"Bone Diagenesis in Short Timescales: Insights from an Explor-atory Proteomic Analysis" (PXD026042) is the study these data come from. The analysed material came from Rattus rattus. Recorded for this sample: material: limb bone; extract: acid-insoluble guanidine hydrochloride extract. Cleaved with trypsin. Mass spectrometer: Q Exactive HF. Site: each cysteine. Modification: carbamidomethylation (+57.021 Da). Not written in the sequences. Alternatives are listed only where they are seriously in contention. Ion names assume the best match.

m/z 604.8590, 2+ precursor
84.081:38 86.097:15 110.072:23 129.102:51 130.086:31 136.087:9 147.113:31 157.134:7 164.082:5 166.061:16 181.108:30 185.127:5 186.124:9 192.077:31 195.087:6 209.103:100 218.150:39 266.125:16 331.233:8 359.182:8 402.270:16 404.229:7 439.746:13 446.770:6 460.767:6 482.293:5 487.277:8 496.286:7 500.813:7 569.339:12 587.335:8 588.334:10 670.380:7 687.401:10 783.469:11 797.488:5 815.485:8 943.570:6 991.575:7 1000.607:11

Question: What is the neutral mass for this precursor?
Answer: M = (m/z − 1.00728) × 2 = 1207.703 Da.

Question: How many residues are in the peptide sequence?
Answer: The peptide is 12 residues long.

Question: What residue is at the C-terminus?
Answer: Lysine, symbol K.

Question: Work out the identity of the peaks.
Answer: 147.113 is y(1); 218.150 is y(2); 331.233 is y(3); 402.270 is y(4); 588.334 is y(6); 687.401 is y(7); 815.485 is y(8); 1000.607 is y(10); 500.813 is y(10)++; 569.339 is y(11)++; 209.103 is b(2); 266.125 is b(3); 404.229 is b(8)++; 439.746 is b(9)++; 991.575 is b(10); 496.286 is b(10)++; 129.102 is y(1)-H2O; 130.086 is y(1)-NH3; 670.380 is y(7)-NH3; 797.488 is y(8)-H2O; 487.277 is b(10)-H2O++; 181.108 is a(2); 157.134 is int(AL-CO); 185.127 is int(AL); 186.124 is int(GK); 195.087 is int(HG); 84.081 is imm K-NH3; 86.097 is imm L/I; 110.072 is imm H

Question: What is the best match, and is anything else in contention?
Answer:
1. AHGKKVADALAK (0.99)

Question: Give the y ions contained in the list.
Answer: y1, y2, y3, y4, y6, y7, y8, y10 and y11.